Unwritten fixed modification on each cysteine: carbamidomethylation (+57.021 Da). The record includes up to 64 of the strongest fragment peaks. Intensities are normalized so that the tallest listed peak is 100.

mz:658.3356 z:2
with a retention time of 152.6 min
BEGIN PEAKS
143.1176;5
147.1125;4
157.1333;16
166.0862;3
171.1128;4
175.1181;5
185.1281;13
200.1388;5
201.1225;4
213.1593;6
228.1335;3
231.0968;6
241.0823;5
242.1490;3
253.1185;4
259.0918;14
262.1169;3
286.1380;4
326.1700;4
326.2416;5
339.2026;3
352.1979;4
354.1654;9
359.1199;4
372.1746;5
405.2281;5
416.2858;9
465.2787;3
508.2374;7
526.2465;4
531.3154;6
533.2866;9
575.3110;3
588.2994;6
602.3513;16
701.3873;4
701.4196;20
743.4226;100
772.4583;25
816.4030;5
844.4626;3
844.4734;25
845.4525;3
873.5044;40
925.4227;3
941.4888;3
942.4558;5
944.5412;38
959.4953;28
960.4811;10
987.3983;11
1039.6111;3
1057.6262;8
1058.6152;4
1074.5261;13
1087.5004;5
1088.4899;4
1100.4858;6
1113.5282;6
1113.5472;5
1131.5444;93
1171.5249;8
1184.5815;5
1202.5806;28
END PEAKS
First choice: LAGDDTPIQMVR, almost certain
Chemical formula: C55H94N16O19S
Explained intensity: 50%
Bonds covered: 9 of 11
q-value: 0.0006
Cleavage: one end was not made by the enzyme
Peak labels:
a2: 157.1333
y1: 175.1181
b2: 185.1281
b3: 242.1490
int(PIQ): 339.2026
int(AGDD): 359.1199
y3: 405.2281
y4: 533.2866
y6: 743.4226
y7: 844.4734
y8-18: 941.4888
y8: 959.4953
y9: 1074.5261
y10-18: 1113.5282
y10: 1131.5444
y11-18: 1184.5815
y11: 1202.5806

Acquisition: The sample analysed here came from Schaalia odontolytica. Conditions of this sample: material: cell wall; medium: brain heart infusion (BHI) broth; time: 24 h growth; extract: mutanolysin-released cell wall proteins. Proteins were proteolysed with trypsin. Analysis was carried out on Orbitrap Fusion.